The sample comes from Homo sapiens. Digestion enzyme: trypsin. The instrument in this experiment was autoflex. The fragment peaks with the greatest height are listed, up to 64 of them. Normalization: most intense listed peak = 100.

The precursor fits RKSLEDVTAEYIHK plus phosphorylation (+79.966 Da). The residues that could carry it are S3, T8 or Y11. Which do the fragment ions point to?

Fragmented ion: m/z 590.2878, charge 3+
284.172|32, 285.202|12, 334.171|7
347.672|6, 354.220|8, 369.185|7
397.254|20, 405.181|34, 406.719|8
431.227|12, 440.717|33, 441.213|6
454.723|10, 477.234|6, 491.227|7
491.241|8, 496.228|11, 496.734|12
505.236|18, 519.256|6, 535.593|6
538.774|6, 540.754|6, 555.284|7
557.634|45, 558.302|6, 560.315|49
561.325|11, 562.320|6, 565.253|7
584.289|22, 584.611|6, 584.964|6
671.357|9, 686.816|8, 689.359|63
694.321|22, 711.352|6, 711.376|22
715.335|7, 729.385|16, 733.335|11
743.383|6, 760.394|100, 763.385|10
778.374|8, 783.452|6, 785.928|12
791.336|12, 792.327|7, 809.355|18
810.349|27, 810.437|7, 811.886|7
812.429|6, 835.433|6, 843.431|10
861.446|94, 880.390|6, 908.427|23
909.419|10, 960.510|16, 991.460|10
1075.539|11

Localized to S3: RKS(+79.97)LEDVTAEYIHK. S3 fits b6 2+ at 405.181, y7 at 861.446 and b7 at 908.427; the alternative, T8, fails to. Compatible with y5 at 689.359, y6 at 760.394 and y7 at 861.446: S3. Not compatible: Y11.

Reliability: firm, 99%
Peaks accounted for: y6 760.39; y7 861.45; y5 689.36; y4 560.32; precursor-H3PO4 3+ 557.63; b6 2+ 405.18; y2 284.17; b7 908.43; precursor-H2O 3+ 584.29; b5 694.32; b6-H3PO4 711.38; y3 397.25; b8 2+ 505.24; b6 809.36; y8 960.51; b8-NH3 2+ 496.73; y7 2+ 431.23; b6-H2O 791.34; b2 285.20; y9 1075.54; b8-H2O 2+ 496.23; b7 2+ 454.72; b8-H2O 991.46; y7-H2O 843.43; y5-H2O 671.36; b3-H3PO4 354.22; b11 2+ 686.82; b7-H3PO4 810.44; b13 2+ 811.89; b6-NH3 792.33; y6-NH3 743.38; b5 2+ 347.67; b9 2+ 540.75; precursor-NH3 3+ 584.61; internal AEYI 477.23